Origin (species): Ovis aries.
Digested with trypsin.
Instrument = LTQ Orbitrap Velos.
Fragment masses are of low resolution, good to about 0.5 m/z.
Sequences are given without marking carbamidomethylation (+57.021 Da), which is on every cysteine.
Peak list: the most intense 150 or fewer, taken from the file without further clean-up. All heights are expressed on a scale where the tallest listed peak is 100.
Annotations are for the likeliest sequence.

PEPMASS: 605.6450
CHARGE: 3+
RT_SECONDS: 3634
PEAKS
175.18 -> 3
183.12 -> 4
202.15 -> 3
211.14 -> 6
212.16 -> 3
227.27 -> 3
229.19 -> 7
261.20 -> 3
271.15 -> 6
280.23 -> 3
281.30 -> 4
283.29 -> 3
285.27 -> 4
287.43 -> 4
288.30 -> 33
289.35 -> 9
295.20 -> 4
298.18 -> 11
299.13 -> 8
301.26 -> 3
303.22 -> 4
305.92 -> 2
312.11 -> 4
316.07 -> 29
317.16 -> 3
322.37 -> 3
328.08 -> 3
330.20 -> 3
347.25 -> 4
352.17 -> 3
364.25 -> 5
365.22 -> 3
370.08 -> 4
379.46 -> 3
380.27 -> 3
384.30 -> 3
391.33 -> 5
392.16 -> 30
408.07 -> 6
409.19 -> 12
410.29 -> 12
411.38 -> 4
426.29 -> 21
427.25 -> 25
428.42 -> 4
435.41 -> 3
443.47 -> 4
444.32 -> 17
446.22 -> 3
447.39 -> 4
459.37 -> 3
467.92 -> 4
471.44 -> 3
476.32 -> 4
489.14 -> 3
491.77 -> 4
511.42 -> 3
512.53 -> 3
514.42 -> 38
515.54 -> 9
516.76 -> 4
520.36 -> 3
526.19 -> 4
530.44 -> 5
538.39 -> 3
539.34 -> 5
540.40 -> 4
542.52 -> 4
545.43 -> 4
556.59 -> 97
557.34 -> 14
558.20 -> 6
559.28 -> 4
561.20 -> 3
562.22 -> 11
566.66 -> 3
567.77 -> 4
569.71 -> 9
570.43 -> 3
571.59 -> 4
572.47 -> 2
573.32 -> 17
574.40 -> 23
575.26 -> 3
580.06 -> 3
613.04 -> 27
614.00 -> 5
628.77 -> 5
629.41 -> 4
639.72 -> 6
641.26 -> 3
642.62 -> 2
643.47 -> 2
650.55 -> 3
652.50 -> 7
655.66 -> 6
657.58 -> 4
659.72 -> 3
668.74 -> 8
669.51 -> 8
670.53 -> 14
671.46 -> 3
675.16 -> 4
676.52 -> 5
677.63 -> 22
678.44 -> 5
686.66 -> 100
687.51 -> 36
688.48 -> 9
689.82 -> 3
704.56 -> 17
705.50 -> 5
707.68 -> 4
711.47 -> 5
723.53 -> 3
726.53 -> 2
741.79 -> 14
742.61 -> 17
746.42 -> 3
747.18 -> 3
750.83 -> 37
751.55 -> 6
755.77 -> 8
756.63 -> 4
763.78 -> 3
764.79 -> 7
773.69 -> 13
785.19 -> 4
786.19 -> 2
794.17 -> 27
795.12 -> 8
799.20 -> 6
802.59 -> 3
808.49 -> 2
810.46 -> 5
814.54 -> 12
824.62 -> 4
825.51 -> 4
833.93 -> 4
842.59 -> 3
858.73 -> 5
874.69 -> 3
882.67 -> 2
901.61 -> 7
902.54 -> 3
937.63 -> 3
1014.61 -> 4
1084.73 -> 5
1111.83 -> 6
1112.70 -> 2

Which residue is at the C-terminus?
R, that is, arginine.

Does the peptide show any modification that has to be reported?
No modifications to list.

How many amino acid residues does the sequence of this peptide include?
Its length is 16 residues.

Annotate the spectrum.
175.18 [y(1)+]; 229.19 [b(3)+]; 288.30 [y(2)+]; 298.18 [b(4)-H2O+]; 409.19 [y(10)+++]; 426.29 [b(5)-H2O+]; 427.25 [b(5)-NH3+]; 428.42 [b(5)-NH3+ iso1]; 444.32 [b(5)+]; 514.42 [y(4)+]; 515.54 [y(4)+ iso1]; 556.59 [y(9)++]; 569.71 [b(11)++]; 573.32 [b(6)-H2O+]; 574.40 [b(6)-NH3+]; 575.26 [b(6)-NH3+ iso1]; 613.04 [y(10)++]; 677.63 [y(11)-H2O++ or y(5)+]; 686.66 [y(11)++]; 704.56 [b(7)+]; 705.50 [b(7)+ iso1]; 750.83 [y(12)++]; 794.17 [y(13)++]; 814.54 [y(6)+]; 901.61 [y(7)+]; 902.54 [y(7)+ iso1]; 1014.61 [y(8)+]

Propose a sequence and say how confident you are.
GGNSQFLPLSHYPEIR (confidence 0.99)

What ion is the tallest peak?
For m/z 686.66, the assignment is y(11)++: the last 11 residues (FLPLSHYPEIR), charge 2+.

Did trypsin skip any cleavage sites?
The peptide contains none.

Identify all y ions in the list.
y1, y2, y4, y6, y7, y8, y9, y10, y11, y12 and y13.